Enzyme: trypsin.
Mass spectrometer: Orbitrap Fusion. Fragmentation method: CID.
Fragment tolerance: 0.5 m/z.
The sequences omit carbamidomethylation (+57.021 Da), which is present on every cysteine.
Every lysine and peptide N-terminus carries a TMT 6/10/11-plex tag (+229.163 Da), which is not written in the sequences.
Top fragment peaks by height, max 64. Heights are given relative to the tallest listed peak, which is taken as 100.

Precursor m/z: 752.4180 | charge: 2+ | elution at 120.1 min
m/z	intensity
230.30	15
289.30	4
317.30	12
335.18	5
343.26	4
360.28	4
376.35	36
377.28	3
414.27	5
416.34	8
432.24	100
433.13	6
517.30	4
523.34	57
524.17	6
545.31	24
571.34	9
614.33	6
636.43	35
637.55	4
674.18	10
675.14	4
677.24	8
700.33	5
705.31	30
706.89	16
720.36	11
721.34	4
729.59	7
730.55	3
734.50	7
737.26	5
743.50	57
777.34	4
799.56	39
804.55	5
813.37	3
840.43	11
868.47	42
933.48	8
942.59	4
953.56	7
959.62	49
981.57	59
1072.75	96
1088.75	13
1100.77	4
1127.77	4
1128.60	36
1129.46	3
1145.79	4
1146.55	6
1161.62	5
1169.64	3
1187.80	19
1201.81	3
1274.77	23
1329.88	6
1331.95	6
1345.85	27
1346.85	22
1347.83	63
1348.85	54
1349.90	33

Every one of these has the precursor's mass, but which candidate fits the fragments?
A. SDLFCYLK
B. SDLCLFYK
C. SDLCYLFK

The answer is SDLCYLFK, option C.

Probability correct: 99%
What each peak is: 289.30 [a1], 317.30 [b1], 376.35 [y1], 377.28 [y1 iso1], 414.27 [b2-H2O], 432.24 [b2], 433.13 [b2 iso1], 517.30 [a3], 523.34 [y2], 524.17 [y2 iso1], 545.31 [b3], 636.43 [y3], 637.55 [y3 iso1], 705.31 [b4], 743.50 [prec-H2O++], 799.56 [y4], 840.43 [a5], 868.47 [b5], 942.59 [y5-NH3], 953.56 [a6], 959.62 [y5], 981.57 [b6], 1072.75 [y6], 1128.60 [b7], 1129.46 [b7 iso1], 1169.64 [y7-H2O], 1187.80 [y7]